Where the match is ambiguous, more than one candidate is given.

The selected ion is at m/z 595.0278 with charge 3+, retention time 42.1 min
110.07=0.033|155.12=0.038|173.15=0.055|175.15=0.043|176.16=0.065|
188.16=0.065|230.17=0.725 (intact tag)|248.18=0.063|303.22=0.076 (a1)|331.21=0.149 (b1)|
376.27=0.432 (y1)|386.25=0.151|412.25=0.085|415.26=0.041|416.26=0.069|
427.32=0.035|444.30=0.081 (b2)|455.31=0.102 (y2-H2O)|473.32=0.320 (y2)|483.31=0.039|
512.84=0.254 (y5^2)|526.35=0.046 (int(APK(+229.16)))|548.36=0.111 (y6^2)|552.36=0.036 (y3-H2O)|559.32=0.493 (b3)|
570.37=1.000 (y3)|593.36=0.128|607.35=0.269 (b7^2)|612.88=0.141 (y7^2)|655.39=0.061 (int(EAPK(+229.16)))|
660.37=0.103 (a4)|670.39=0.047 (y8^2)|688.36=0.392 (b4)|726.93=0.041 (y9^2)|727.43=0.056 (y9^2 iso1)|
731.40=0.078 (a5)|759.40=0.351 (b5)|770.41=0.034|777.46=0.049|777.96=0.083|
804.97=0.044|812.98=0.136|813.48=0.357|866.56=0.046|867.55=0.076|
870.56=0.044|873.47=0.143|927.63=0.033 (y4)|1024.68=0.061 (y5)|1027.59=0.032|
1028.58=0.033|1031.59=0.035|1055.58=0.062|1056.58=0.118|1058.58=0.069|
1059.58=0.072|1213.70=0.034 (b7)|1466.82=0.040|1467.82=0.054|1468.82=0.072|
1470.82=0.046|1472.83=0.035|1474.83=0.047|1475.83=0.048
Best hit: (+229.16)-TLDEAPK(+229.16)PPK(+229.16) [confident]
PTMs: a TMT 6/10/11-plex tag on the N-terminus, a TMT 6/10/11-plex tag on K7 and a TMT 6/10/11-plex tag on K10 | Error: -13.7 ppm | Backbone bonds with an ion: 9 of 9 | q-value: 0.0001 | Source protein: Misshapen-like kinase 1 (Mink1, Q9JM52) | Residues: 785-794 | Species: Mus musculus | Measured neutral mass: 1782.062 Da | Residues whose order the peaks leave open: none

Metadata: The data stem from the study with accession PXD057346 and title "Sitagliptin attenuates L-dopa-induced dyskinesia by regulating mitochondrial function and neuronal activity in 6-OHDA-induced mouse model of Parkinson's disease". Organism(s): Mus musculus. The sample: run type: fraction series; material: striatum; mixed conditions: vehicle + L-dopa and sitagliptin + L-dopa; fraction: fraction 01. Enzyme: trypsin. Acquired on Orbitrap Exploris 240 with HCD.